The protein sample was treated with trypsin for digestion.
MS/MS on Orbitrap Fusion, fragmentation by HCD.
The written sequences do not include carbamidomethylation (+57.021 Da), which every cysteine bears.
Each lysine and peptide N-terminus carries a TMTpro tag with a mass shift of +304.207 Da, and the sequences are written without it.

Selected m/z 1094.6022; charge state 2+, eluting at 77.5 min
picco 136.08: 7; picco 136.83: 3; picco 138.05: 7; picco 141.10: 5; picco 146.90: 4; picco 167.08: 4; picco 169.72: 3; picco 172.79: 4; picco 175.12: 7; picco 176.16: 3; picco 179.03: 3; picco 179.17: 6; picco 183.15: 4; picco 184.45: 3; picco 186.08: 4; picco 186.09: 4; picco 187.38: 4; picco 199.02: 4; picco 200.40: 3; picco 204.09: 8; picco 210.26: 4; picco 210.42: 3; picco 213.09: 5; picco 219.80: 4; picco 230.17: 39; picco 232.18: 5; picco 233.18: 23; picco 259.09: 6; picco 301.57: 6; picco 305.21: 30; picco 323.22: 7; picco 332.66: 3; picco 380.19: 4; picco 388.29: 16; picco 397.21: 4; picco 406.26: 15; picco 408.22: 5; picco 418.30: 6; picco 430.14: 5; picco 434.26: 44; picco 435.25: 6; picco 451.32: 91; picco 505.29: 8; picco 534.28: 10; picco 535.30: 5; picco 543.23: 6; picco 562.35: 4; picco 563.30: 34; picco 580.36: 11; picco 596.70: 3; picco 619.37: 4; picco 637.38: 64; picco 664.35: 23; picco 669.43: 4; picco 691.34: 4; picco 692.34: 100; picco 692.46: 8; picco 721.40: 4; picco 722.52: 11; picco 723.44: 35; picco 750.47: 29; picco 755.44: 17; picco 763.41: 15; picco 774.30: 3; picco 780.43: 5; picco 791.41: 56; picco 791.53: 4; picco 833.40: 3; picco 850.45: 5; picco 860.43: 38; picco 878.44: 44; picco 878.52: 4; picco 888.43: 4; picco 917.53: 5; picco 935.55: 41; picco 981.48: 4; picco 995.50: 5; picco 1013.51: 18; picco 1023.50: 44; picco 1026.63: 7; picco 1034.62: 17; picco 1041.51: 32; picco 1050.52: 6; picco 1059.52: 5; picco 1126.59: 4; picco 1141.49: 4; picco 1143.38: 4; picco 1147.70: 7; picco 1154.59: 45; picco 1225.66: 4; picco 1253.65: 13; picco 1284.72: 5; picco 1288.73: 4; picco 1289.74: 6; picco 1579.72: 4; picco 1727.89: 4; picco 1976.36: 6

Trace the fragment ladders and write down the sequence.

The precursor has m/z 1094.6022 and charge 2+, which gives a neutral mass of 2187.190 Da.

y ladder (C-terminus first), start = water + proton (19.018):
y1 451.32: +432.30 = K(+304.21)
y2 580.36: +129.04 = E
y3 637.38: +57.02 = G
y4 750.47: +113.09 = L/I
y5 878.52: +128.05 = Q
y6 935.55: +57.03 = G
y7 1034.62: +99.07 = V
y8 1147.70: +113.08 = L/I
Interval from the last y ion to the full peptide (MH+): 1040.50 = a stretch of undetermined residues

With a proton (1.007) as the starting point, the b ladder from the N-terminus reads:
b1 434.26: +433.25 = E with the terminal +304.21
b2 563.30: +129.04 = E
b3 692.34: +129.04 = E
b4 791.41: +99.07 = V
b5 878.44: +87.03 = S
b6 1041.51: +163.07 = Y
b7 1154.59: +113.08 = L/I
b8 1253.65: +99.06 = V

So the match is EEEVSYLVGQLGEK, and its mass works out to 2187.192 Da. The masses do not tell L from I, so that choice is not read from the ladders.

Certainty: almost certain, 99%
Peaks accounted for:
* 692.34 = b3
* 451.32 = y1
* 637.38 = y3
* 791.41 = b4
* 1154.59 = b7
* 434.26 = b1
* 1023.50 = b6-H2O
* 878.44 = b5
* 935.55 = y6
* 860.43 = b5-H2O
* 563.30 = b2
* 1041.51 = b6
* 305.21 = whole tag
* 750.47 = y4
* 664.35 = a3
* 1013.51 = a6
* 1034.62 = y7
* 763.41 = a4
* 406.26 = a1
* 1253.65 = b8
* 580.36 = y2
* 136.08 = Y immonium
* 1147.70 = y8
* 259.09 = internal EE
* 535.30 = a2
* 917.53 = y6-H2O
* 850.45 = a5
* 1126.59 = a7
* 562.35 = y2-H2O
* 619.37 = y3-H2O
* 1225.66 = a8
* 186.09 = internal GQ
* 878.52 = y5